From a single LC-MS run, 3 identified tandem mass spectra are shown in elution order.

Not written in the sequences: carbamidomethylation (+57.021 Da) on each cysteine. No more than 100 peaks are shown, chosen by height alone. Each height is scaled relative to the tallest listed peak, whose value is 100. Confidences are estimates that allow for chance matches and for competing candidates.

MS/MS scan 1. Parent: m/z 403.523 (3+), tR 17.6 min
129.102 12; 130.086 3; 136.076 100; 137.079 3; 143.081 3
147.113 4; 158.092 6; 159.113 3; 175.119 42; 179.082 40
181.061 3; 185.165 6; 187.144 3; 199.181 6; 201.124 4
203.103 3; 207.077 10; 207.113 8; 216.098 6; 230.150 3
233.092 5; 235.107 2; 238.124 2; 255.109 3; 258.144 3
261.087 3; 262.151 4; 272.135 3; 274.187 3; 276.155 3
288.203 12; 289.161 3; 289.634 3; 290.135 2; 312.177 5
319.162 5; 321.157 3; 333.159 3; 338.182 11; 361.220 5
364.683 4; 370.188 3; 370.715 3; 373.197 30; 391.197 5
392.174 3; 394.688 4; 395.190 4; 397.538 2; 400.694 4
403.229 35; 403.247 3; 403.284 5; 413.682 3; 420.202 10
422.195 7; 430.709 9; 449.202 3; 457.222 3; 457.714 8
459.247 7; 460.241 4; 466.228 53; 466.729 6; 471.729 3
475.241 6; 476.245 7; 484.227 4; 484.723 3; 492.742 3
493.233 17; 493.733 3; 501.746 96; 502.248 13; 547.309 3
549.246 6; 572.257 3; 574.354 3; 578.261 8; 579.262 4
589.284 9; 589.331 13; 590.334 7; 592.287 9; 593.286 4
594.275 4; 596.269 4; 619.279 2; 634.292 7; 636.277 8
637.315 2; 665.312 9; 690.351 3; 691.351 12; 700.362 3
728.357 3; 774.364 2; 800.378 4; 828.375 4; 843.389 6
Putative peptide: (+43.01)-YAADRNHYR (0.99)
Protein: Y-box-binding protein 1 (YBX1, P67809)
Assigned peaks: y1 175.119; y2 338.182; y3 475.241; y3++ 238.124; y4 589.284; y5++ 373.197; y6++ 430.709; y7++ 466.228; y8++ 501.746; b1 207.077; y1-NH3 158.092; y4-NH3 572.257; y5-NH3 728.357; y5-NH3++ 364.683; y6-NH3 843.389; y6-NH3++ 422.195; y7-H2O++ 457.222; y7-NH3++ 457.714; y8-H2O++ 492.742; y8-NH3++ 493.233; a1 179.082; a3 321.157; int. AA 143.081; int. DR 272.135; immonium Y 136.076; immonium Y M+1 137.079; y7++ M+1 466.729; y8-NH3++ M+1 493.733; y8++ M+1 502.248

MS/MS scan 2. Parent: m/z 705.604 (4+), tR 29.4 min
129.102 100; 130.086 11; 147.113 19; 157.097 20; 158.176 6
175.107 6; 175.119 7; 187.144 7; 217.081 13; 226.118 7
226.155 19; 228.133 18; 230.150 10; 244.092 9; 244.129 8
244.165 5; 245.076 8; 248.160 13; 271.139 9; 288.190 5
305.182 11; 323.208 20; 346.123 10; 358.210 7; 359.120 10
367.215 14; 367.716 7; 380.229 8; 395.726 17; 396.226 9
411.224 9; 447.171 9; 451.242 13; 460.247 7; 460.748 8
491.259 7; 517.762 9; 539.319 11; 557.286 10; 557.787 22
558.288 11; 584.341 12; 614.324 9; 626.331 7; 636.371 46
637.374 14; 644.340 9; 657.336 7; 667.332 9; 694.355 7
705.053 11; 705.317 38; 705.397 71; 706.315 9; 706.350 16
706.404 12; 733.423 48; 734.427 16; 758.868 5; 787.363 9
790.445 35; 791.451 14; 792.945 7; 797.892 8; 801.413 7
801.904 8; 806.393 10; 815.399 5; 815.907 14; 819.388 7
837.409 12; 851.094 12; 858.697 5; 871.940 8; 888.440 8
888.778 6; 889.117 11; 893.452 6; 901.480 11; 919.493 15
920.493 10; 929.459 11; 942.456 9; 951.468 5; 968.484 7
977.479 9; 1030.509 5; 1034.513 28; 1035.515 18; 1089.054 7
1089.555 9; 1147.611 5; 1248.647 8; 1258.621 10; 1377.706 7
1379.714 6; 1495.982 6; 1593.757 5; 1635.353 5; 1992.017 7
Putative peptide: (+43.01)-LNEDKPKETKSEETLDEGPPKYTK (0.99)
Protein: Peptidyl-prolyl cis-trans isomerase FKBP3 (FKBP3, Q00688)
Assigned peaks: y1 147.113; y2 248.160; y3 411.224; y4 539.319; y5 636.371; y6 733.423; y6++ 367.215; y7 790.445; y7++ 395.726; y8 919.493; y8++ 460.247; y9 1034.513; y9++ 517.762; y11 1248.647; y14 1593.757; y19++ 1089.054; y23+++ 888.440; b1 157.097; b2 271.139; b11++ 657.336; b15++ 893.452; y1-NH3 130.086; y2-H2O 230.150; y6-H2O++ 358.210; y8-H2O 901.480; y8-H2O++ 451.242; b16-NH3++ 942.456; a1 129.102; int. SE 217.081; int. KP 226.155; int. NE 244.092; int. DK 244.129; int. ED 245.076; int. PPK 323.208; int. SEE 346.123; int. NED 359.120; int. GPPK 380.229; int. SEET 447.171; int. PKETK 584.341; y6++ M+1 367.716; y7++ M+1 396.226; y8++ M+1 460.748; y5 M+1 637.374; y6 M+1 734.427; y7 M+1 791.451; y23+++ M+1 888.778; y23+++ M+2 889.117; y8 M+1 920.493; y9 M+1 1035.515; y19++ M+1 1089.555

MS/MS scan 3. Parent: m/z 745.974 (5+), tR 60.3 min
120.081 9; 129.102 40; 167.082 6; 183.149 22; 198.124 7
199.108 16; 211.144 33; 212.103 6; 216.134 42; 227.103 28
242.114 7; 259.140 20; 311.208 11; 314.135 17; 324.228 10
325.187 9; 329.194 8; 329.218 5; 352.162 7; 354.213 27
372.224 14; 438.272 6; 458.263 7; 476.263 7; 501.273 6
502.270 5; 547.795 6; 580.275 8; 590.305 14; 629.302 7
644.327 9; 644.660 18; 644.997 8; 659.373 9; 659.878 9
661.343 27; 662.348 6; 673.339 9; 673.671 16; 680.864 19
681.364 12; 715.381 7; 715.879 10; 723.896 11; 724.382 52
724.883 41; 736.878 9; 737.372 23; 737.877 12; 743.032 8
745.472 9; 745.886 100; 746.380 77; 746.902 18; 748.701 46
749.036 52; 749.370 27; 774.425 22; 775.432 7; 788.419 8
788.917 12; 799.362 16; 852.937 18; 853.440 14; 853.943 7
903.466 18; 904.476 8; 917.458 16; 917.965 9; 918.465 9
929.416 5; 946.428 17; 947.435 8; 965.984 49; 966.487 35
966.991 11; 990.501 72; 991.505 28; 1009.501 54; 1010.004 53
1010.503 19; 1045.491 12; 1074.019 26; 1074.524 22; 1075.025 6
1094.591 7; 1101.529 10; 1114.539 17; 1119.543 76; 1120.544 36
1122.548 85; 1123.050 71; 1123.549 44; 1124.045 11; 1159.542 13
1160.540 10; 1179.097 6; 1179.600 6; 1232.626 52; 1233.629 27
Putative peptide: DSENKGPAFVNPLIPESPEEEELFRQGELNKGR (0.99)
Protein: Acyl-coenzyme A thioesterase 9, mitochondrial (ACOT9, Q9Y305)
Assigned peaks: y11++ 659.373; y12++ 723.896; y13++ 788.419; y14++ 852.937; y15++ 917.458; y16++ 965.984; y16+++ 644.327; y17++ 1009.501; y17+++ 673.339; y18++ 1074.019; y19++ 1122.548; y19+++ 748.701; y20++ 1179.097; b8 799.362; b9 946.428; b10 1045.491; b11 1159.542; b11++ 580.275; y12-NH3++ 715.381; int. PES 314.135; int. PLI 324.228; int. NPL 325.187; int. KGPA 354.213; int. NPLI 438.272; immonium F 120.081; y16+++ M+1 644.660; y16+++ M+2 644.997; y11++ M+1 659.878; y17+++ M+1 673.671; y12-NH3++ M+1 715.879; y19+++ M+1 749.036; y19+++ M+2 749.370; y13++ M+1 788.917; y14++ M+1 853.440; y14++ M+2 853.943; y15++ M+1 917.965; y15++ M+2 918.465; b9 M+1 947.435; y16++ M+1 966.487; y16++ M+2 966.991; y17++ M+1 1010.004; y17++ M+2 1010.503; y18++ M+1 1074.524; y18++ M+2 1075.025; y19++ M+1 1123.050; y19++ M+2 1123.549; y19++ M+3 1124.045; b11 M+1 1160.540; y20++ M+1 1179.600

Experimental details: Material from Homo sapiens was analysed. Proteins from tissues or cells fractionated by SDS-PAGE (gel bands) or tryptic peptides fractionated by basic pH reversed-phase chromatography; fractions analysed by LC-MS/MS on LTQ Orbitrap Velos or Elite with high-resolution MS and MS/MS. The sample: clinical group: histologically normal; time: fetal; material: ovary; extract: basic reversed-phase peptide fractionation; method: basic reversed-phase fractionation, LTQ Orbitrap Elite; fraction: 10. Digestion was done with trypsin. Method used for fragmentation: HCD.